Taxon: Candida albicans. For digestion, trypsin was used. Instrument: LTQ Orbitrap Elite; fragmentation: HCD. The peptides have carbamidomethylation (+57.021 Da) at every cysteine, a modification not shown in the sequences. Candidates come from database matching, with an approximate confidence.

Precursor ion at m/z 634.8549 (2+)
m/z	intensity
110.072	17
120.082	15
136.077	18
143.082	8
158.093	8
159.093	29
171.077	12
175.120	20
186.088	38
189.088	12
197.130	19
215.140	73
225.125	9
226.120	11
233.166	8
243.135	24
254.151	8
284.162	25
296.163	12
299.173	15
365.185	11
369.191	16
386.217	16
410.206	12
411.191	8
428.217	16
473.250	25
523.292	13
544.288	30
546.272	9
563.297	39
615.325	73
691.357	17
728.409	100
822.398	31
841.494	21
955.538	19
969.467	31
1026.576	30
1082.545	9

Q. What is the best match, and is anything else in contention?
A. EIANILAASPNR (very strong, 99%)

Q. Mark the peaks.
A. int. AA at 143.082, y1-NH3 at 158.093, y1 at 175.120, int. AN at 186.088, a2 at 215.140, b2-H2O at 225.125, b2 at 243.135, b3-H2O at 296.163, int. IAN at 299.173, y3-NH3 at 369.191, y3 at 386.217, b4-H2O at 410.206, b4-NH3 at 411.191, b4 at 428.217, y4 at 473.250, b5-H2O at 523.292, y5 at 544.288, y6 at 615.325, y7 at 728.409, y8 at 841.494, y9 at 955.538, y10 at 1026.576

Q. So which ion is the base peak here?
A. The peak at m/z 728.409 belongs to y7, i.e. the last 7 residues (LAASPNR), charge 1+.

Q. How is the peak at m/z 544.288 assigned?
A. m/z: 544.288 | Ion: y5 | Description: the last 5 residues (ASPNR), charge 1+

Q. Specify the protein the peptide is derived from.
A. Prohibitin (PHB2, Q5AND0), residues 274 to 285.

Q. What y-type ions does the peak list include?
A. y1, y3, y4, y5, y6, y7, y8, y9 and y10.